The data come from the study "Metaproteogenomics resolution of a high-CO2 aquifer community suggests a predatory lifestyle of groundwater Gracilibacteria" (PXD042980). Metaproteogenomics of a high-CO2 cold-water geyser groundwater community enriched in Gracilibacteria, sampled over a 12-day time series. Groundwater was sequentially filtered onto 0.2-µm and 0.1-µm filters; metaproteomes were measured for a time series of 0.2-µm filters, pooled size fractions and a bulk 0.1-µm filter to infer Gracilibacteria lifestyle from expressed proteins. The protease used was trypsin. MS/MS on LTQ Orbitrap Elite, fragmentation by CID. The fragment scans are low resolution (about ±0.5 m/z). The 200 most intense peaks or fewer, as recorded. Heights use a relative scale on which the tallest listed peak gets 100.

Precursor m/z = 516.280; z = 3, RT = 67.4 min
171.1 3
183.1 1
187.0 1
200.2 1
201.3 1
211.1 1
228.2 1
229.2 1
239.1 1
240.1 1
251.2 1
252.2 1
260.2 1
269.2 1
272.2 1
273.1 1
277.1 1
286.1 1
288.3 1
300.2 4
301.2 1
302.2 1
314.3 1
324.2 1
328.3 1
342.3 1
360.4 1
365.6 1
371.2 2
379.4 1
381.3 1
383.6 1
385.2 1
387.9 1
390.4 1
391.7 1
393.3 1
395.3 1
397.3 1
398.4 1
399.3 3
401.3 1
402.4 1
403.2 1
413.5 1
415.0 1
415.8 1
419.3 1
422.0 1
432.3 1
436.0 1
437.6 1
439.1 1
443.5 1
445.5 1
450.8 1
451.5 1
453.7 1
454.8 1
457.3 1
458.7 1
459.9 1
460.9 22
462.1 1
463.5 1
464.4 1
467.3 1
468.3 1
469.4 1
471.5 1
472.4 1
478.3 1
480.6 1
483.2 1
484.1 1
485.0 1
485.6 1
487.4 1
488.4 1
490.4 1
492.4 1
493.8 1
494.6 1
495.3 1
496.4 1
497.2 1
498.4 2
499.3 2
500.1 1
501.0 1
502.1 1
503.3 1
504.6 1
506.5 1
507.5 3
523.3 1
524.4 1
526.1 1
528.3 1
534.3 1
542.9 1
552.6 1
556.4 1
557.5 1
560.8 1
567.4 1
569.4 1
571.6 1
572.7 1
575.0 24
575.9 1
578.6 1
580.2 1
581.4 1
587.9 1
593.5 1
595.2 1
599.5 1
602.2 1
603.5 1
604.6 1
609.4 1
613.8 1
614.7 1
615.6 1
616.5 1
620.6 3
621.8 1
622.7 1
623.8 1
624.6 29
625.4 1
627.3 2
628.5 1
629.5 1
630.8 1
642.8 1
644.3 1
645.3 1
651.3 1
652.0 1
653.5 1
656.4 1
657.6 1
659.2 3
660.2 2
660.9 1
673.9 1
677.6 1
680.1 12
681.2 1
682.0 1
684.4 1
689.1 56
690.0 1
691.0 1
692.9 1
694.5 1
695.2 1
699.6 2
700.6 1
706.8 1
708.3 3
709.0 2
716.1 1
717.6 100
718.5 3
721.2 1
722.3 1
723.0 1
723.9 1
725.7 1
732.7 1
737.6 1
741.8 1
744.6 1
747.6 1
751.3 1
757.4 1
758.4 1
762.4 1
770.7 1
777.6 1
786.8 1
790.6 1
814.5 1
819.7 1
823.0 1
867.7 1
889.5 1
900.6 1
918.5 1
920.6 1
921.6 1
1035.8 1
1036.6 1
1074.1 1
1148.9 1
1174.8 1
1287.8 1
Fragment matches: 620.6 (y_5), 460.9 (y_7++), 575.0 (y_9++), 624.6 (y_10++), 689.1 (y_11++), 717.6 (y_12++), 171.1 (b_2), 300.2 (b_3), 399.3 (b_4), 627.3 (b_6), 680.1 (y_11-H2O++), 708.3 (y_12-H2O++), 621.8 (y_5 13C), 628.5 (b_6 13C)
Peptide call: LGEVLDYHNFVLK
Chance of being right: 0.99
Explained intensity: 71%
Bond coverage: 6 of 12
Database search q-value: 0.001
Observed mass: 1545.818 Da
Residues whose order the peaks leave open: L5-D6, Y7-H8, N9-K13